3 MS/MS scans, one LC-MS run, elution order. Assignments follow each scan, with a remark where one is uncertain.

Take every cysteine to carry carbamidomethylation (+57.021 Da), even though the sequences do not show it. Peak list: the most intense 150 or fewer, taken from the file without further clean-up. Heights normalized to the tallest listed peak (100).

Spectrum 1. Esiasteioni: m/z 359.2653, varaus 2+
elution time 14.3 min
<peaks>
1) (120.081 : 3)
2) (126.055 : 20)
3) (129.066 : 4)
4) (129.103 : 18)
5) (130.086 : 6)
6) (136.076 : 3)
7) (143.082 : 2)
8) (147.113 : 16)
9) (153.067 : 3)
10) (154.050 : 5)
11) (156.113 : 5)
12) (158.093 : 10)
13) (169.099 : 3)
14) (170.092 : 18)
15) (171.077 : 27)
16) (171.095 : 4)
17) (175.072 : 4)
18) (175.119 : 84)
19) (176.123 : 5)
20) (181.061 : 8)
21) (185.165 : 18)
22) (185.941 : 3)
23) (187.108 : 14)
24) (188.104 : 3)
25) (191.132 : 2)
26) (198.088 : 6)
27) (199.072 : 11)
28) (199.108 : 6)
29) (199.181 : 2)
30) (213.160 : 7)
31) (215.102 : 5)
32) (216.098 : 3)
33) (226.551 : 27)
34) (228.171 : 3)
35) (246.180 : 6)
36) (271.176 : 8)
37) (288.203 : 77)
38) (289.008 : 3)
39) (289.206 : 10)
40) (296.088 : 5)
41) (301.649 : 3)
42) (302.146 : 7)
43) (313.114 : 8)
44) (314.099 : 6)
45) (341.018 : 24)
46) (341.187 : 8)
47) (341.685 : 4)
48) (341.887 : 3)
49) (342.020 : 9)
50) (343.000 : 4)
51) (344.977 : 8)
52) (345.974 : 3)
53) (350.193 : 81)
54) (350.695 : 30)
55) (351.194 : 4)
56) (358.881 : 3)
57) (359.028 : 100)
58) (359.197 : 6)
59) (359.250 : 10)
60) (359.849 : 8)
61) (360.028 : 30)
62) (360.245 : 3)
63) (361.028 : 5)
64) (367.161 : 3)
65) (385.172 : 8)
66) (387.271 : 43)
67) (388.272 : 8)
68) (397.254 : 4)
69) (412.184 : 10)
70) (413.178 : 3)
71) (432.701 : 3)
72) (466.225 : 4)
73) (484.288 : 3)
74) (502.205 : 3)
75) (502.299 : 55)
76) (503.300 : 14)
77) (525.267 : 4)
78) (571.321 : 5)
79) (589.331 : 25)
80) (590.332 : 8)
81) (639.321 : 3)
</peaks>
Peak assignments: no assignments
Proposed peptide: none found

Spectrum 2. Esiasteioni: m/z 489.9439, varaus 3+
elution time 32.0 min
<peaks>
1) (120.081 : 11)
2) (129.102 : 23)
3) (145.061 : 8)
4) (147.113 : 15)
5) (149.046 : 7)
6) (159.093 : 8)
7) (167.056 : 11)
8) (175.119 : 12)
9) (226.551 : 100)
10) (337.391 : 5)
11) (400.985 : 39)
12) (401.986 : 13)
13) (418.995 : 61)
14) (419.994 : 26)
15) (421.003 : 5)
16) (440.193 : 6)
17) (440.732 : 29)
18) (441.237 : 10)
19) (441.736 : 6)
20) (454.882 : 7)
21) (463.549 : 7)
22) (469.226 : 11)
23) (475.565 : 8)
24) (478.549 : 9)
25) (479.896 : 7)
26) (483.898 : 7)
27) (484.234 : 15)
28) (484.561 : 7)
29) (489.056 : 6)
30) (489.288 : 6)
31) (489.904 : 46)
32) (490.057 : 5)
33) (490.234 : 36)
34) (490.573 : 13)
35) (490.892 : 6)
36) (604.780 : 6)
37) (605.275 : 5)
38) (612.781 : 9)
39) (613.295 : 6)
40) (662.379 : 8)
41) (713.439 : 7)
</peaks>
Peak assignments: 129.102 y1-H2O | 145.061 b2 | 147.113 y1 | 484.234 b9++ | 662.379 y11++
Proposed peptide: GSTDLDHIQIIKK
Posterior probability: 0.65

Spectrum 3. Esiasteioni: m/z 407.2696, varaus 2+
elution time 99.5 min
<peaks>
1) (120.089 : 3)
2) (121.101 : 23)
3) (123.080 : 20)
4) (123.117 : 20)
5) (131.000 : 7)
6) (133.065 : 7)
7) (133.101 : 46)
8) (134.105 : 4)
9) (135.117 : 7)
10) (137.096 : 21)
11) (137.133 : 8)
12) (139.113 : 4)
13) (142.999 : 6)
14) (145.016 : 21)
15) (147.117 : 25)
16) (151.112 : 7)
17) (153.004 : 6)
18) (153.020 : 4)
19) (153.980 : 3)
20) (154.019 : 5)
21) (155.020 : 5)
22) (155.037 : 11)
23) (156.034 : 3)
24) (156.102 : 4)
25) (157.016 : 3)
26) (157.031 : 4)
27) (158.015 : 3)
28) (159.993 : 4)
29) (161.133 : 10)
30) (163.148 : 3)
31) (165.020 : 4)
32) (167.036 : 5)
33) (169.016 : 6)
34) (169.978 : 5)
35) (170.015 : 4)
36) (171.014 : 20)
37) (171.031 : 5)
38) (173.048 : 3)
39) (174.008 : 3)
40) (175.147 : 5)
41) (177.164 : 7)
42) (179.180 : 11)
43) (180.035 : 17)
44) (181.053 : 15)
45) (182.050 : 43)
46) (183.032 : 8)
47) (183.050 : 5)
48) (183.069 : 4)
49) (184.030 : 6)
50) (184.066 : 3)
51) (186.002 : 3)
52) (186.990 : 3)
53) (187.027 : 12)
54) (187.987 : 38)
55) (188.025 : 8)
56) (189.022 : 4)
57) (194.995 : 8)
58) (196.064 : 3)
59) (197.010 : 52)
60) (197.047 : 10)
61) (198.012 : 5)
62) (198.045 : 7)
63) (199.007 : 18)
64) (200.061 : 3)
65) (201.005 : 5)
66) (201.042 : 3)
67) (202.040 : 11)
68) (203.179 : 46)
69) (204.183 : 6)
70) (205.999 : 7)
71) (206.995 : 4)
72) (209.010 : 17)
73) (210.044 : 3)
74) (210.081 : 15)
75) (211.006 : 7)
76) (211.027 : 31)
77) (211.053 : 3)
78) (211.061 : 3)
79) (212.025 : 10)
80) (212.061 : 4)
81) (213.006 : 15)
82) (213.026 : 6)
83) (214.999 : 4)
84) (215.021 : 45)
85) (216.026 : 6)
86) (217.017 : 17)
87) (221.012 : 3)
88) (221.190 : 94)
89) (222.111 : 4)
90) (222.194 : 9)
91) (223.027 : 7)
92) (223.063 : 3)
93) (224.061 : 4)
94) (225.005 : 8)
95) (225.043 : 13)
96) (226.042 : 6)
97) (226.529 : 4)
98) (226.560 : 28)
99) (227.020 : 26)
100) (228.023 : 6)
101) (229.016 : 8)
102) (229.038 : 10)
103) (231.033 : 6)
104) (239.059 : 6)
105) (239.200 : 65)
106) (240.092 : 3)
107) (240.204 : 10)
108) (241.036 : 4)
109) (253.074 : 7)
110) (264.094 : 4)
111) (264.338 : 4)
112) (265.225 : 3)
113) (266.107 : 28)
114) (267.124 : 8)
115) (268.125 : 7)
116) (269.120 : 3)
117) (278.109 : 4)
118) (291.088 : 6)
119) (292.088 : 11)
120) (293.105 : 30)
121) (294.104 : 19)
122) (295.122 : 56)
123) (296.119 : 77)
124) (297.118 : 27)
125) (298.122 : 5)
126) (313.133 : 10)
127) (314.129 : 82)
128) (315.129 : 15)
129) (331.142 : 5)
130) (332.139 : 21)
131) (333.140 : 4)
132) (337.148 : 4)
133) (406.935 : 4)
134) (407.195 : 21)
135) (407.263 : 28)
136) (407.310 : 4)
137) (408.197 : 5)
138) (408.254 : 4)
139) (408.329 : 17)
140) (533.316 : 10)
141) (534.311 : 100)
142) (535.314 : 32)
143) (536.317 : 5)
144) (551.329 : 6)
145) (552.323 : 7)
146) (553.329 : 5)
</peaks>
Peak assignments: no assignments
Proposed peptide: unidentified

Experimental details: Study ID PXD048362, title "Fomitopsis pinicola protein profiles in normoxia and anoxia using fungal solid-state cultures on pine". The sample was taken from Fomitopsis pinicola. Digestion: trypsin. Instrument used: Orbitrap Exploris 480.